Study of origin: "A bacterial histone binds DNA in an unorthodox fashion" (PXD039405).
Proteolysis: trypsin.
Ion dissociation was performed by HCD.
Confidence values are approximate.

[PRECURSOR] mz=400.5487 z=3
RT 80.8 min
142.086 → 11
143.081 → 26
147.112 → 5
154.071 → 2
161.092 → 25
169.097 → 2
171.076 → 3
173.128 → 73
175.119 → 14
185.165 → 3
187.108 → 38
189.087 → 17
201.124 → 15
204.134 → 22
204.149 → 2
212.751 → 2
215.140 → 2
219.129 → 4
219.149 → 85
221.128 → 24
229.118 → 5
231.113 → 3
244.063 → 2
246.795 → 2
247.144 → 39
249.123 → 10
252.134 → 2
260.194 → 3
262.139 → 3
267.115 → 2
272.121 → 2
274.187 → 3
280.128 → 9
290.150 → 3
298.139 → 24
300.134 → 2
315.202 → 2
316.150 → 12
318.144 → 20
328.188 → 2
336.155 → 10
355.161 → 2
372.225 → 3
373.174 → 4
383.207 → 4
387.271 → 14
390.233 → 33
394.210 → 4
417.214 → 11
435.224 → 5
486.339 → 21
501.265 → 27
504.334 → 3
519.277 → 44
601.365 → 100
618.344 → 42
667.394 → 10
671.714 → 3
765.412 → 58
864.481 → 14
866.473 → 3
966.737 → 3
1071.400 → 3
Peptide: STFVFVEK(cm)GK (75%); or another sequence or form (25%)
Neutral mass: 1198.624 Da
Assigned peaks: internal FV-CO 219.15; y6 765.41; y4 519.28; y5 618.34; internal FV 247.14; y2-NH3 187.11; y3 390.23; y4-H2O 501.27; a2 161.09; internal EK(cm)-H2O 298.14; internal TF-CO 221.13; y2 204.13; b3-H2O 318.14; b2 189.09; internal VE-CO 201.12; y7 864.48; internal EK(cm) 316.15; b4-H2O 417.21; b3 336.16; internal TF 249.12; y1 147.11; b4 435.22; internal VE 229.12; y6++ 383.21; internal EK(cm)G 373.17; internal FVF 394.21; y3-H2O 372.23; internal TF-H2O 231.11; b2-H2O 171.08; internal EK(cm)G-H2O 355.16